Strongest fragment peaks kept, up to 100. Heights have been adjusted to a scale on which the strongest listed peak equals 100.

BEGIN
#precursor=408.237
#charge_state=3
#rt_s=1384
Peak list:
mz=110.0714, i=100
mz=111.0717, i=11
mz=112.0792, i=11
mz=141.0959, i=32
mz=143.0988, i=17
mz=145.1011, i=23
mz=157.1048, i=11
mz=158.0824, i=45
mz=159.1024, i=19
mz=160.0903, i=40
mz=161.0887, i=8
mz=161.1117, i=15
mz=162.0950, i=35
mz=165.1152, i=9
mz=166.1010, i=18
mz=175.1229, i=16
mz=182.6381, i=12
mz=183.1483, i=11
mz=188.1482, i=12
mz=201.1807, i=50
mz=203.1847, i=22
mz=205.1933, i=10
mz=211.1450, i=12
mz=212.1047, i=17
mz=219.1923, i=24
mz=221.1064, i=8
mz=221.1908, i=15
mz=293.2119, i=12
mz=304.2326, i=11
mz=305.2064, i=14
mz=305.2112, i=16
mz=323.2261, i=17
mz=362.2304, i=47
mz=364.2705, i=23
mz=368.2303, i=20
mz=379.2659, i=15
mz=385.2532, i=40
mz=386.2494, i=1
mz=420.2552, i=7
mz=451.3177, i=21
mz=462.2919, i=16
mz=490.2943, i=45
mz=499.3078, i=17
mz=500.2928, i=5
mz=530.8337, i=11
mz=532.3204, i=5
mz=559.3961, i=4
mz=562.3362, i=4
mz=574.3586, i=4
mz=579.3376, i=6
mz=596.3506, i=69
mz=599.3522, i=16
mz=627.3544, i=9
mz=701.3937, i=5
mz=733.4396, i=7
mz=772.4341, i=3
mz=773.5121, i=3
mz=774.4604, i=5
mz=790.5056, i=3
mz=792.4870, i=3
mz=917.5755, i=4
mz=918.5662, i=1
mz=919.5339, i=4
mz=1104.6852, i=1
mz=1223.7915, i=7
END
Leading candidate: (itraq8)-GQHPNPLR - fairly confident
Mods: an iTRAQ 8-plex tag on the N-terminus | Elemental formula: C46[13C]7H87N18[15N]O14 | Calculated monoisotopic mass: 1221.6885 Da | Matched intensity: 36% | Cleavages seen: 5 of 7 | Protein match: Platelet-activating factor acetylhydrolase IB subunit alpha1 (PAFAH1B3, Q15102) | Taxon: Homo sapiens | Precursor neutral mass: 1221.689 Da | Order taken from the database: P6-R8
Assignments: 110.0714: immonium H, 305.2112: tag ion, 362.2304: b1, 368.2303: y3-NH3, 385.2532: y3, 462.2919: a2, 490.2943: b2, 499.3078: y4, 596.3506: y5, 599.3522: a3, 627.3544: b3

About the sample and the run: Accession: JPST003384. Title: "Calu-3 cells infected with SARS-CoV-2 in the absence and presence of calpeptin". The origin of the sample is Homo sapiens. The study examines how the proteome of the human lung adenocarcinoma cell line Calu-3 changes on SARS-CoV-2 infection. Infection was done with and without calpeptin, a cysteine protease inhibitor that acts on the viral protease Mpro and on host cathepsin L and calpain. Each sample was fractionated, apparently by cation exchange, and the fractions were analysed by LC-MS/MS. Digestion: trypsin. Instrument | TripleTOF 5600.